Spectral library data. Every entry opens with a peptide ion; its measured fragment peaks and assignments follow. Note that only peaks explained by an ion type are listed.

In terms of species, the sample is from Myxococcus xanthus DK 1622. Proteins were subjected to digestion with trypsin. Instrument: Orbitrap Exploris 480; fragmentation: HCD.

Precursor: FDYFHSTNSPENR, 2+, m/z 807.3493
257.141 <0.05> "internal FH-CO" / 263.102 <0.18> "b2" / 272.135 <0.04> "y2-NH3" / 285.134 <0.07> "internal FH" / 289.162 <0.24> "y2" / 426.165 <0.31> "b3" /
448.198 <0.05> "internal YFH" / 498.235 <0.04> "y4-NH3" / 512.234 <0.11> "y9-H2O++" / 515.259 <0.19> "y4" / 521.239 <0.51> "y9++" / 535.231 <0.02> "internal YFHS" /
585.262 <0.03> "y5-NH3" / 585.773 <0.06> "y10-H2O++" / 586.266 <0.05> "y10-NH3++" / 594.770 <0.20> "y10++" / 602.287 <0.15> "y5" / 667.304 <0.04> "y11-H2O++" /
667.799 <0.09> "y11-NH3++" / 676.304 <0.25> "y11++" / 676.806 <0.26> "y11++ 13C" / 682.296 <0.26> "a5" / 710.291 <0.22> "b5" / 716.333 <0.16> "y6" /
725.315 <0.04> "y12-NH3++" / 733.815 <0.09> "y12++" / 797.316 <0.12> "b6" / 798.343 <0.27> "precursor-H2O++" / 798.841 <0.36> "precursor-NH3++" / 817.380 <0.33> "y7" /
880.362 <0.03> "b7-H2O" / 886.403 <0.06> "y8-H2O" / 887.392 <0.04> "y8-NH3" / 904.412 <1.00> "y8" / 1012.430 <0.05> "b8" / 1023.459 <0.04> "y9-H2O" /
1024.467 <0.05> "y9-H2O 13C" / 1041.472 <0.60> "y9" / 1081.440 <0.03> "b9-H2O" / 1099.456 <0.06> "b9" / 1188.552 <0.12> "y10" / 1325.541 <0.03> "b11"
P(correct): 0.99

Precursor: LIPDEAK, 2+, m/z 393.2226
280.140 <0.31> "y5++" / 316.114 <0.02> "internal DEA" / 329.183 <0.07> "y3-H2O" / 342.130 <0.13> "internal PDE" / 347.193 <0.09> "y3" / 413.167 <0.13> "internal PDEA" /
462.219 <0.07> "y4" / 541.262 <0.03> "y5-H2O" / 559.273 <1.00> "y5" / 672.355 <0.01> "y6"
P(correct): 0.95